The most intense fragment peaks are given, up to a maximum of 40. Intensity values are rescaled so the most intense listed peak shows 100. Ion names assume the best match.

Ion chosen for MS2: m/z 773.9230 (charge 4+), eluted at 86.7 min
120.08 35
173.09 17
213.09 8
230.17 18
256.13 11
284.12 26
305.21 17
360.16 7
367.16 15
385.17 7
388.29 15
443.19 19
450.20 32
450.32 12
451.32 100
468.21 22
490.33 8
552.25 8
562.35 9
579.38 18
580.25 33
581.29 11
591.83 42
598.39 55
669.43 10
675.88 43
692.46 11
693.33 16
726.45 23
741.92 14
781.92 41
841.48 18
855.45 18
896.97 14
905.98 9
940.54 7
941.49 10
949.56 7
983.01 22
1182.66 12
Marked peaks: {"451.32": "y1 +K[+304.2071]", "598.39": "y2 +F", "669.43": "y3 +A", "726.45": "y4 +G", "841.48": "y5 +D", "940.54": "y6 +V", "443.19": "b5", "580.25": "b6 +H", "693.33": "b7 +I", "1182.66": "b9 +GK[+304.2071]", "591.83": "b9^2", "675.88": "b11^2 +PA", "781.92": "b13^2 +PD", "855.45": "b14^2 +F", "905.98": "b15^2 +T", "941.49": "b16^2 +A", "896.97": "b15-18^2", "983.01": "b17-18^2", "173.09": "a2", "552.25": "a6", "213.09": "internal PD", "284.12": "internal APD", "360.16": "internal PDF", "490.33": "internal GK[+304.2071]", "120.08": "F immonium", "305.21": "tag ion"}
Match: [+42.0106]-ASGNAHIGK[+304.2071]PAPDFTATAVVDGAFK[+304.2071] 0.99
Mods: acetylation on the N-terminus, a TMTpro tag on K9 and a TMTpro tag on K25
Calculated monoisotopic mass: 3091.6588 Da
Mass error: +1.3 ppm
Backbone bonds with an ion: 15 of 24
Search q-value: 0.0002
Neutral mass: 3091.663 Da
Residues whose order the peaks leave open: A1-A5, G8-K9, P10-A11, P12-D13, T17-V19

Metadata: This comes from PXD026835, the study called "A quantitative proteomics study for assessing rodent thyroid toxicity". The biological source of the sample is Rattus norvegicus. Experimental condition: strain: Wistar (RjHan:WI), male; material: liver; fraction: 1. Protease used: trypsin. Note that the data were acquired on Q Exactive HF with HCD fragmentation.